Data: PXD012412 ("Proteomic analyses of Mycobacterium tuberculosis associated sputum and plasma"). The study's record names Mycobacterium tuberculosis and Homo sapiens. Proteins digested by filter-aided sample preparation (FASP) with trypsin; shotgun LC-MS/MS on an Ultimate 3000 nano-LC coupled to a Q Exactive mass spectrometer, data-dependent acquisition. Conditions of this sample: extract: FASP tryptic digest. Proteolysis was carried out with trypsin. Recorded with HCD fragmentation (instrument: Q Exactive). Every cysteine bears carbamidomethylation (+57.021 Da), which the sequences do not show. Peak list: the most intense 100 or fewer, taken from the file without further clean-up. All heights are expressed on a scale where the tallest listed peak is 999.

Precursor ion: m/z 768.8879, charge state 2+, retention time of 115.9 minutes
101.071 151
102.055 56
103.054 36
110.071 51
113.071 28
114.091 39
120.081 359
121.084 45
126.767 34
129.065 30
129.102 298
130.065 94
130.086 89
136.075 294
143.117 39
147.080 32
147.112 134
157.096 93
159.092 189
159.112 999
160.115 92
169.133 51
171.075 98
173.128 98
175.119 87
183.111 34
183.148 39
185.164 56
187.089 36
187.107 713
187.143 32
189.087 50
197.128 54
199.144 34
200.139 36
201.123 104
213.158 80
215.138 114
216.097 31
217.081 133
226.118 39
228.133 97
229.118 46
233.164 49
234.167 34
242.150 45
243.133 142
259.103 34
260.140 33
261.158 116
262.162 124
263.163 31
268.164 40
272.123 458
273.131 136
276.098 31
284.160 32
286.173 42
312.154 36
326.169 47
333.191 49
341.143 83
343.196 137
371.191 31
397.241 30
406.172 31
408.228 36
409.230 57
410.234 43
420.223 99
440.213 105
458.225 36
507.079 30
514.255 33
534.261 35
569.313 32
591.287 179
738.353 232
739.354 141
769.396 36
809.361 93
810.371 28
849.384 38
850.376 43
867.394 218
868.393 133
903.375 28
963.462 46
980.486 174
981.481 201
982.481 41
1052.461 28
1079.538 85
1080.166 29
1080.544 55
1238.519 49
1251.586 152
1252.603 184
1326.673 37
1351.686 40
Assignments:
mz,ion
147.112,y1
333.191,y2
420.223,y3
534.261,y4
591.287,y5
738.353,y6
867.394,y7
980.486,y8
1079.538,y9
1251.586,y11
187.107,b2
286.173,b3
343.196,b4
458.225,b5
129.102,y1-H2O
130.086,y1-NH3
849.384,y7-H2O
850.376,y7-NH3
963.462,y8-NH3
268.164,b3-H2O
440.213,b5-H2O
159.112,a2
157.096,VG internal
185.164,VL-CO internal
199.144,VV internal
213.158,VL internal
215.138,LE-CO internal
243.133,LE internal
259.103,GNS internal
272.123,VGD internal
371.191,VVGD internal
406.172,FGNS internal
102.055,imm(E)
120.081,imm(F)
159.092,imm(W)
121.084,imm(F) isotope
160.115,a2 isotope
739.354,y6 isotope
868.393,y7 isotope
981.481,y8 isotope
982.481,y8 2nd isotope
1080.544,y9 isotope
Proposed sequence: SVVGDVLEFGNSWK (firm, 99%)
PTMs: none
Theoretical neutral mass: 1535.7620 Da
Matched intensity: 64%
Bond coverage: 12 of 13
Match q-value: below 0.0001
Source protein: Mucin-5AC (MUC5AC, P98088)
Taxon: Homo sapiens
Order not fixed by the main ion series: S1-V2